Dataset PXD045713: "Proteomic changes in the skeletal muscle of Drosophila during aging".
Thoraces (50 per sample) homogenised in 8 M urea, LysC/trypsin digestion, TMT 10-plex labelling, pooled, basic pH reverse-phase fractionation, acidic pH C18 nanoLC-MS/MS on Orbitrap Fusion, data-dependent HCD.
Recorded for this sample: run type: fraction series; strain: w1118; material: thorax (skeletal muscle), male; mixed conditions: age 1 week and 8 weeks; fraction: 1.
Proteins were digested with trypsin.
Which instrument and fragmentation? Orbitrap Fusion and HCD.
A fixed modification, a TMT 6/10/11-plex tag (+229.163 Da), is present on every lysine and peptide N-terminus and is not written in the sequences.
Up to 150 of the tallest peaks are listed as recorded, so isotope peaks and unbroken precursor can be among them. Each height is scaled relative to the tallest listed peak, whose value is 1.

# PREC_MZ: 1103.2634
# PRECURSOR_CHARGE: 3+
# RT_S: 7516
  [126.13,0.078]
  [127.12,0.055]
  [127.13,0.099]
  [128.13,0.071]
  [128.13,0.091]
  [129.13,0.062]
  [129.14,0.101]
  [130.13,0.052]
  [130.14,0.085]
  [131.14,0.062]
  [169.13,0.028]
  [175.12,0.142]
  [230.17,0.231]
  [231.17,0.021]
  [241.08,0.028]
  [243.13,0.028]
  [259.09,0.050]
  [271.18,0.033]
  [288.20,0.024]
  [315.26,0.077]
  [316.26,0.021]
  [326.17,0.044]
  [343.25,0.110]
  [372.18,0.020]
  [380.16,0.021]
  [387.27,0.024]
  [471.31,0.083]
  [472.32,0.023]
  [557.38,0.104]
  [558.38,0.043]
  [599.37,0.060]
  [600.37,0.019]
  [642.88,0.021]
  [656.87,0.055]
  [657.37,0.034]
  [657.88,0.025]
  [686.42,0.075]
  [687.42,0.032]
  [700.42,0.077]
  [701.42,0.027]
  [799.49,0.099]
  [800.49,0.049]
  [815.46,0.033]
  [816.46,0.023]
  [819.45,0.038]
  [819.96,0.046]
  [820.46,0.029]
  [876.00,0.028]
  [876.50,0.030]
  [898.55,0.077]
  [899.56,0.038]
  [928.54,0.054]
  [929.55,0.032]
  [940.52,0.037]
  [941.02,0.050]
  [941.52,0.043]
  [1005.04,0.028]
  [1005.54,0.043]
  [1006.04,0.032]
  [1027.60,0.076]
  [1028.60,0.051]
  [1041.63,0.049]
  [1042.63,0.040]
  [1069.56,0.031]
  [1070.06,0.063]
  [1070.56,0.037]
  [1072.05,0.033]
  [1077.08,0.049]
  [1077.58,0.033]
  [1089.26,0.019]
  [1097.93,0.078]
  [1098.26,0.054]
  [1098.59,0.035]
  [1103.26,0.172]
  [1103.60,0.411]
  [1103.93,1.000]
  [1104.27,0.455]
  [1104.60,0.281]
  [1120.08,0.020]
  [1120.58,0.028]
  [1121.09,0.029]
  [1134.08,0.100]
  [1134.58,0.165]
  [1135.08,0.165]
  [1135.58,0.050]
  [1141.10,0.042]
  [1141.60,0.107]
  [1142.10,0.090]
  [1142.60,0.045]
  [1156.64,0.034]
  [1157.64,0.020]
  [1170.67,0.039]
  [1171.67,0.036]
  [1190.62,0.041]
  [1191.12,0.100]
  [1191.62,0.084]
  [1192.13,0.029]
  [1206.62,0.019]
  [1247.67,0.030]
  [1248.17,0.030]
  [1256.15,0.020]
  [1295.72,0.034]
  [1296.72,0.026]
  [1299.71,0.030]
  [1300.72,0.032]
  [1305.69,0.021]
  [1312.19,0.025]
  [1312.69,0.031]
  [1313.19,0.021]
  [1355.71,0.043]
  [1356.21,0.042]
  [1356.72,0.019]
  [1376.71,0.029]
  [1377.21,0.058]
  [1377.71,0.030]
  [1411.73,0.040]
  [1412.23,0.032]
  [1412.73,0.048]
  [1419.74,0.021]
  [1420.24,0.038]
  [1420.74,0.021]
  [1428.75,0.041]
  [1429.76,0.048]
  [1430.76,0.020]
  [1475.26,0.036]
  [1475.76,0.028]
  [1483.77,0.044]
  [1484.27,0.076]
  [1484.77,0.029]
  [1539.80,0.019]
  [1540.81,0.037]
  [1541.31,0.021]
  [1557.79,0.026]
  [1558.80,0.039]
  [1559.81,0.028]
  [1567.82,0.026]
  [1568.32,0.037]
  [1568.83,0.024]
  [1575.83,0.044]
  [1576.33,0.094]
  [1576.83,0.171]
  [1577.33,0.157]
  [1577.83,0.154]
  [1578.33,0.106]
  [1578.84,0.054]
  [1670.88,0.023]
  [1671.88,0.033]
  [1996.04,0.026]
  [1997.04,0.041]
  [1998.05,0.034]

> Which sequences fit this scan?
LQQTVVEERPVEIEEEEIIEEAVVIR
Conf.: high, 99%

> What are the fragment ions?
175.12 -> y1 +R, 288.20 -> y2 +I, 387.27 -> y3 +V, 557.38 -> y5 +AV, 686.42 -> y6 +E, 815.46 -> y7 +E, 928.54 -> y8 +I, 1041.63 -> y9 +I, 1170.67 -> y10 +E, 1299.71 -> y11 +E, 1428.75 -> y12 +E, 1557.79 -> y13 +E, 1670.88 -> y14 +I, 1996.04 -> y17 +PVE, 1141.10 -> y19^2 +ER, 343.25 -> b1 +L, 471.31 -> b2 +Q, 599.37 -> b3 +Q, 700.42 -> b4 +T, 799.49 -> b5 +V, 898.55 -> b6 +V, 1027.60 -> b7 +E, 1156.64 -> b8 +E, 656.87 -> b9^2 +R, 819.45 -> b12^2 +PVE, 876.00 -> b13^2 +I, 940.52 -> b14^2 +E, 1005.04 -> b15^2 +E, 1069.56 -> b16^2 +E, 1134.08 -> b17^2 +E, 1190.62 -> b18^2 +I, 1411.73 -> b22^2, 271.18 -> y2-NH3, 1539.80 -> y13-H2O, 1295.72 -> b9-NH3, 315.26 -> a1, 1103.26 -> prec^3, 241.08 -> int. EE-H2O, 243.13 -> int. EI, 259.09 -> int. EE, 326.17 -> int. PVE, 372.18 -> int. EIE, 230.17 -> tag ion, 126.13 -> reporter, 127.12 -> reporter, 127.13 -> reporter, 128.13 -> reporter, 128.13 -> reporter, 129.13 -> reporter, 129.14 -> reporter, 130.13 -> reporter, 130.14 -> reporter, 131.14 -> reporter, 231.17 -> tag ion 13C, 316.26 -> a1 13C, 472.32 -> b2 13C, 558.38 -> y5 13C, 600.37 -> b3 13C, 657.37 -> b9^2 13C, 657.88 -> b9^2 13C2, 687.42 -> y6 13C, 701.42 -> b4 13C, 800.49 -> b5 13C, 816.46 -> y7 13C, 819.96 -> b12^2 13C, 820.46 -> b12^2 13C2, 876.50 -> b13^2 13C, 899.56 -> b6 13C, 929.55 -> y8 13C, 941.02 -> b14^2 13C, 941.52 -> b14^2 13C2, 1005.54 -> b15^2 13C, 1006.04 -> b15^2 13C2, 1028.60 -> b7 13C, 1042.63 -> y9 13C, 1070.06 -> b16^2 13C, 1070.56 -> b16^2 13C2, 1103.60 -> prec^3 13C, 1103.93 -> prec^3 13C2, 1104.27 -> prec^3 13C3, 1134.58 -> b17^2 13C, 1135.08 -> b17^2 13C2, 1135.58 -> b17^2 13C3, 1141.60 -> y19^2 13C, 1142.10 -> y19^2 13C2, 1142.60 -> y19^2 13C3, 1157.64 -> b8 13C, 1171.67 -> y10 13C, 1191.12 -> b18^2 13C, 1191.62 -> b18^2 13C2, 1192.13 -> b18^2 13C3, 1296.72 -> b9-NH3 13C, 1300.72 -> y11 13C, 1412.23 -> b22^2 13C, 1412.73 -> b22^2 13C2, 1429.76 -> y12 13C, 1430.76 -> y12 13C2, 1558.80 -> y13 13C, 1559.81 -> y13 13C2, 1671.88 -> y14 13C, 1997.04 -> y17 13C, 1998.05 -> y17 13C2

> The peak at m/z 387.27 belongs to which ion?
m/z: 387.27 | Ion: y3 | Description: the last 3 residues (VIR), charge 1+